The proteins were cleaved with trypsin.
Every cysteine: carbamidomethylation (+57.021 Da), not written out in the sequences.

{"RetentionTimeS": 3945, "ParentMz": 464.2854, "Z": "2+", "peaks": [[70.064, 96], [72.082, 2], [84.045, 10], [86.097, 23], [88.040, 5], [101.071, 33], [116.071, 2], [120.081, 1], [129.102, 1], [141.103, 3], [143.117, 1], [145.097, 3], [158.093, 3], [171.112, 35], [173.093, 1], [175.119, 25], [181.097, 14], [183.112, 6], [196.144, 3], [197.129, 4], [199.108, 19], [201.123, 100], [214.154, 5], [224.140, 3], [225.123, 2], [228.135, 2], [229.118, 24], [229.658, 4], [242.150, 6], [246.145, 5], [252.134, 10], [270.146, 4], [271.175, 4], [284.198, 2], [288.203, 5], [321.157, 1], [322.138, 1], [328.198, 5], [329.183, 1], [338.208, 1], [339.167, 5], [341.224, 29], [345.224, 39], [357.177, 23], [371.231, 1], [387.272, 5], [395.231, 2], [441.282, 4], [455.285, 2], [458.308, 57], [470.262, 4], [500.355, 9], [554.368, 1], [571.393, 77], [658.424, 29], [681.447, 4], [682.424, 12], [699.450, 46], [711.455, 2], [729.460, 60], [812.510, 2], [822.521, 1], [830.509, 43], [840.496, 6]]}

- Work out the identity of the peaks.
  175.119 = y(1) +R, 288.203 = y(2) +I, 387.272 = y(3) +V, 500.355 = y(4) +L, 571.393 = y(5) +A, 658.424 = y(6) +S, 729.460 = y(7) +A, 830.509 = y(8) +T, 199.108 = b(2) +PT, 270.146 = b(3) +A, 357.177 = b(4) +S, 158.093 = y(1)-NH3, 271.175 = y(2)-NH3, 554.368 = y(5)-NH3, 711.455 = y(7)-H2O, 181.097 = b(2)-H2O, 252.134 = b(3)-H2O, 339.167 = b(4)-H2O, 171.112 = a(2), 242.150 = a(3), 329.183 = a(4), 145.097 = internal TA-CO, 173.093 = internal TA, 284.198 = internal ALV, 371.231 = internal SALV, 70.064 = P immonium, 72.082 = V immonium, 86.097 = L/I immonium

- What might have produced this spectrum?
  PTASALVIR
Reliability: 0.99

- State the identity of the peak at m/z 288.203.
  You are looking at y(2) at m/z 288.203, which corresponds to the last 2 residues (IR), charge 1+.

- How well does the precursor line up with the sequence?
  The computed m/z is 464.2847; the error is therefore +1.4 ppm.

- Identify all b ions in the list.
  b2, b3 and b4.

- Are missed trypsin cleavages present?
  No site was missed.